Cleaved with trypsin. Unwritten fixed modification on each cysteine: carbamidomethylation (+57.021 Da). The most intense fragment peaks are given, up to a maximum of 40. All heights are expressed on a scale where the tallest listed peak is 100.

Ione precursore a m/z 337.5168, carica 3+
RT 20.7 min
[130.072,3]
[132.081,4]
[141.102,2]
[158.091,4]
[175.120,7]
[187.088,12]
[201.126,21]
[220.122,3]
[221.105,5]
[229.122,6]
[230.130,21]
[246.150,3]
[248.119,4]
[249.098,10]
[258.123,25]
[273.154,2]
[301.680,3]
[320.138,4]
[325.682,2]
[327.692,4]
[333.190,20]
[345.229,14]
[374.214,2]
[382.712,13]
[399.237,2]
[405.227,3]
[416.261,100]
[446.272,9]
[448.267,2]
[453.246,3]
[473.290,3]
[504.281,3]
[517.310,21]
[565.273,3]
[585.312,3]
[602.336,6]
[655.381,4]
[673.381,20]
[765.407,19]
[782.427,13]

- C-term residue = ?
  Arginine, R.

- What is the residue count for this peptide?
  The peptide is 9 residues long.

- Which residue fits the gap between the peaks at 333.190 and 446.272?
  The observed gap, 113.082, agrees with the residue mass of leucine or isoleucine (L/I), 113.084.

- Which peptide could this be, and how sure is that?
  DIQHAISAR
Match probability: 0.99
Other possibilities: n/a

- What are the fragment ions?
  175.12 → y(1)
333.19 → y(3)
446.27 → y(4)
517.31 → y(5)
327.69 → y(6) 2+
782.43 → y(7)
448.27 → y(8) 2+
229.12 → b(2)
565.27 → b(5)
158.09 → y(1)-NH3
765.41 → y(7)-NH3
382.71 → y(7)-H2O 2+
201.13 → a(2)